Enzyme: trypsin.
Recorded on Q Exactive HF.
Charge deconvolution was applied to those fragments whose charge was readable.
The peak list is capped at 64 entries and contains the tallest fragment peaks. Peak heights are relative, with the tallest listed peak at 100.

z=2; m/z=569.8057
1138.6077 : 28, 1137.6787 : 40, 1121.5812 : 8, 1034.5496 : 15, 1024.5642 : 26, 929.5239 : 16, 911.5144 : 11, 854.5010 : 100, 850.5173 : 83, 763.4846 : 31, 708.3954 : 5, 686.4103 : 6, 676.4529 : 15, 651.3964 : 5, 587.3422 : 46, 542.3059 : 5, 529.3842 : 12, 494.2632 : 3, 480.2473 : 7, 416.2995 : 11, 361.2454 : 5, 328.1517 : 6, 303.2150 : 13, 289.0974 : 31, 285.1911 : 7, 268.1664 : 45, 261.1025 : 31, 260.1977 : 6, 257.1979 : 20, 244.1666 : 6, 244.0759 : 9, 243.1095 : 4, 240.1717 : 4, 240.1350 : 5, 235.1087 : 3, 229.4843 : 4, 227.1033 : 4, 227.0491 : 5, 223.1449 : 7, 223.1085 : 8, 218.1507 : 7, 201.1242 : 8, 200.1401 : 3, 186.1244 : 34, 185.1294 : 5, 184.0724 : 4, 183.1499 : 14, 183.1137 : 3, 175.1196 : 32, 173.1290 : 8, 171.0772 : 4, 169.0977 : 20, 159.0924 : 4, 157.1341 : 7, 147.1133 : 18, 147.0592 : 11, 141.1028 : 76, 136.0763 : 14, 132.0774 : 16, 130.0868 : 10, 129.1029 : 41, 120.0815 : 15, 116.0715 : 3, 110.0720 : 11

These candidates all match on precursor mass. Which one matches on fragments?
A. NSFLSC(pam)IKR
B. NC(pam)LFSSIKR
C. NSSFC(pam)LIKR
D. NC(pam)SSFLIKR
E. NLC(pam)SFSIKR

Candidate D.

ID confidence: fairly confident
Peak assignments: 120.0815 [F immonium], 175.1196 [y1], 261.1025 [a2], 289.0974 [b2], 303.2150 [y2], 416.2995 [y3], 529.3842 [y4], 676.4529 [y5], 763.4846 [y6], 850.5173 [y7], 1024.5642 [y8], 1138.6077 [parent]